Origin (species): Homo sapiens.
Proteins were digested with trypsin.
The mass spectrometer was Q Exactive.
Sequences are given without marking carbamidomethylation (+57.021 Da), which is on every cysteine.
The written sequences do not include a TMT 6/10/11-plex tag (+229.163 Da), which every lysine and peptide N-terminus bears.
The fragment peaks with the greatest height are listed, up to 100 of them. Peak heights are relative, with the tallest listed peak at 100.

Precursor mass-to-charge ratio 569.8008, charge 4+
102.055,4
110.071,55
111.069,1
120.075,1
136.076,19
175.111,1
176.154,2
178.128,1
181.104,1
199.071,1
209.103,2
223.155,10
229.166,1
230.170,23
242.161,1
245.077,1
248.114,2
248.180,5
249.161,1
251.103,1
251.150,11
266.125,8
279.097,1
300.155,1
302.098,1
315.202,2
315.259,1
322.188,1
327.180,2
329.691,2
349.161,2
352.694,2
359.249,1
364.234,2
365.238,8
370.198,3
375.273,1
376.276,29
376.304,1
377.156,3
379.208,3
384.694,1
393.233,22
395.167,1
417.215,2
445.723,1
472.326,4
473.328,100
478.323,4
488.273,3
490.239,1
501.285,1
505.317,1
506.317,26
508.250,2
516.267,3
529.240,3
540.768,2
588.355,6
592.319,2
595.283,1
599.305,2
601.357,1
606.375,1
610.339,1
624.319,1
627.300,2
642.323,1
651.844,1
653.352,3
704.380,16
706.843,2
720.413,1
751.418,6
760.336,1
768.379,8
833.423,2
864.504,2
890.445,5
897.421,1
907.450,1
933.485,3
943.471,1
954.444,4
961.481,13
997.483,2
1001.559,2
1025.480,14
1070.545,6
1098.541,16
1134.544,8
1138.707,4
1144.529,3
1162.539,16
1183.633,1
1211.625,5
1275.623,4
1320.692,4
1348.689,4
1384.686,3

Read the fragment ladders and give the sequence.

Precursor at m/z 569.8008 and 4+, hence neutral mass 2275.174 Da.

y series read C-terminus first; origin at water plus a proton (19.018):
y1 376.276: +357.258 = K(+229.16)
y2 473.328: +97.052 = P
y3 588.355: +115.027 = D
y4 751.418: +163.063 = Y
y5 864.504: +113.086 = L/I
y6 1001.559: +137.055 = H
From the end of the y ladder to the whole peptide (MH+): 1274.62 = a stretch of undetermined residues

b ions, from the N-terminus, starting at a proton (1.007):
b1 393.233: +392.226 = Y with the terminal +229.16
b2 506.317: +113.084 = L/I
b3 653.352: +147.035 = M(+15.99)
b4 768.379: +115.027 = D
b5 897.421: +129.042 = E
b6 954.444: +57.023 = G
b7 1025.480: +71.036 = A
b8 1162.539: +137.059 = H
b9 1275.623: +113.084 = L/I

Match = YLM[+15.9949]DEGAHLHIYDPK, mass (calc.) = 2275.171 Da. Caveat: nothing in these steps tells L from I.

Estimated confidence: secure
Ions assigned:
102.055	Imm-E
110.071	Imm-H
136.076	Imm-Y
209.103	int(AH)
223.155	int(HL-CO)
230.170	intact tag
245.077	int(DE)
251.103	int(YD-CO)
251.150	int(HL)
266.125	int(GAH)
279.097	int(YD)
302.098	int(DEG)
322.188	int(AHL)
359.249	y1-NH3
364.234	int(LHI)
365.238	a1
376.276	y1
379.208	int(GAHL)
393.233	b1
395.167	int(EGAH)
473.328	y2
478.323	a2
501.285	y6++
506.317	b2
529.240	int(HIYD)
588.355	y3
653.352	b3
704.380	b4-CH4SO
706.843	b10++
751.418	y4
768.379	b4
833.423	b5-CH4SO
864.504	y5
890.445	b6-CH4SO
897.421	b5
954.444	b6
961.481	b7-CH4SO
997.483	a7
1001.559	y6
1025.480	b7
1098.541	b8-CH4SO
1134.544	a8
1144.529	b8-H2O
1162.539	b8
1211.625	b9-CH4SO
1275.623	b9
1348.689	b10-CH4SO